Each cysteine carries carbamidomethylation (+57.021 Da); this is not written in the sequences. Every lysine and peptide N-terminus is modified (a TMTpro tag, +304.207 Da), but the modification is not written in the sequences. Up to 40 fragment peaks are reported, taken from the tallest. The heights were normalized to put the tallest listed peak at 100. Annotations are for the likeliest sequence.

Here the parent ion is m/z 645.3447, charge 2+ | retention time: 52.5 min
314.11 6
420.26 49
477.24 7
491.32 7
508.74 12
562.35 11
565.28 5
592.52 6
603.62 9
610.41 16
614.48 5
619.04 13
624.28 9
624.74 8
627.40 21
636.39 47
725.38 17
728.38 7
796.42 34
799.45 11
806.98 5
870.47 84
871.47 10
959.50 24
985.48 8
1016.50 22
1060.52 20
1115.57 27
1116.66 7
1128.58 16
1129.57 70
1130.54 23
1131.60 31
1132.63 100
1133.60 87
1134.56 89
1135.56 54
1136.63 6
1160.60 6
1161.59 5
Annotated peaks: 565.28 = y5; 728.38 = y6 +Y; 799.45 = y7 +A; 870.47 = y8 +A; 420.26 = b1 +D; 491.32 = b2 +A; 562.35 = b3 +A; 725.38 = b4 +Y; 796.42 = b5 +A; 959.50 = b6 +Y; 1016.50 = b7 +G; 1115.57 = b8 +V; 314.11 = y3-NH3; 477.24 = y4-NH3; 636.39 = precursor-H2O++; 871.47 = y8 iso1; 1116.66 = b8 iso1
Candidates, best first:
1. DAAYAYGVR (0.99)
Mods: only the fixed ones; Chemical formula: C52[13C]7H89N13[15N]2O17; Monoisotopic mass: 1288.6736 Da; Mass error: +0.9 ppm; Bonds covered: 8 of 8; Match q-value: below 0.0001; From protein: Elongation factor 4 (lepA, A0ABY3WZA8); Location: 521-529; Organism: Streptomyces formicae; Stretches of unproven order: none

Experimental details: Sampled organism(s): Streptomyces formicae. Sample conditions: material: whole-cell biomass; medium: SFM agar; time: 5 days growth. Proteins were cut into peptides with trypsin. Peptides were fragmented with CID and the spectra were recorded on Orbitrap Eclipse. Fragments were measured at unit resolution, so match them within 0.5 m/z.